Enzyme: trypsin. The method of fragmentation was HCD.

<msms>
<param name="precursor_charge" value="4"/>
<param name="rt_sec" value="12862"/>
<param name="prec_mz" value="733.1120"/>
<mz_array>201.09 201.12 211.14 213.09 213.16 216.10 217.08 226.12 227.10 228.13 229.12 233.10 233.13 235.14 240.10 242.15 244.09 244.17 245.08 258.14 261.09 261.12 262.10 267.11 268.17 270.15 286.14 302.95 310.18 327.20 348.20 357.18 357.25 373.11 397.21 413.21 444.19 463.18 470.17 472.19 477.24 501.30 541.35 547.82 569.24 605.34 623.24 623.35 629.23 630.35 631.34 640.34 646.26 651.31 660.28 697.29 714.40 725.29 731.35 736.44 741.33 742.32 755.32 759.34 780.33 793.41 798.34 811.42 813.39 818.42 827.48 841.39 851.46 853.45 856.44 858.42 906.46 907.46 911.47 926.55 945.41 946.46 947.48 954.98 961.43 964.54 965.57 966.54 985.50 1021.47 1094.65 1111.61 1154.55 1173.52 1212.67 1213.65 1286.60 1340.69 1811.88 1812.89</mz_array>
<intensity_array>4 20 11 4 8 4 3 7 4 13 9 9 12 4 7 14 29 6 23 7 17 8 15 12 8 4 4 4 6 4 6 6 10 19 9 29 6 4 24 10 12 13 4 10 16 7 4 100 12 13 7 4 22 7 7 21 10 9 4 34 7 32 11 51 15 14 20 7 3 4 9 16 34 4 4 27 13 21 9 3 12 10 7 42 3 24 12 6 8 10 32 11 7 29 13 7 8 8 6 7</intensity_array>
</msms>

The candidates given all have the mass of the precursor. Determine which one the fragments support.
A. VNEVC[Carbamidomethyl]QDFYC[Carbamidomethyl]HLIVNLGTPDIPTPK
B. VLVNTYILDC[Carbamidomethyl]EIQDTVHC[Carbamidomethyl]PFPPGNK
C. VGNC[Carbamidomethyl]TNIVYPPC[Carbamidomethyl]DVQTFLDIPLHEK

Answer: C (VGNC[Carbamidomethyl]TNIVYPPC[Carbamidomethyl]DVQTFLDIPLHEK).

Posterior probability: 0.99
Fragment matches:
- y2-18, 258.14
- NIV internal, 327.20
- PLH internal, 348.20
- PC[Carbamidomethyl]D internal, 373.11
- y3, 413.21
- PPC[Carbamidomethyl]D internal, 470.17
- PC[Carbamidomethyl]DV internal, 472.19
- PLHE internal, 477.24
- PPC[Carbamidomethyl]DV internal, 569.24
- y5-18, 605.34
- y5, 623.35
- b6-17, 629.23
- b6, 646.26
- PPC[Carbamidomethyl]DVQ internal, 697.29
- a7, 731.35
- y6, 736.44
- b7-18, 741.33
- b7-17, 742.32
- b7, 759.34
- b8-17, 841.39
- y7, 851.46
- b8, 858.42
- y15^2, 906.46
- y16-17^2, 946.46
- y16^2, 954.98
- y8, 964.54
- b9, 1021.47
- y9, 1111.61
- y10, 1212.67
- y15, 1811.88
- y15 M+1, 1812.89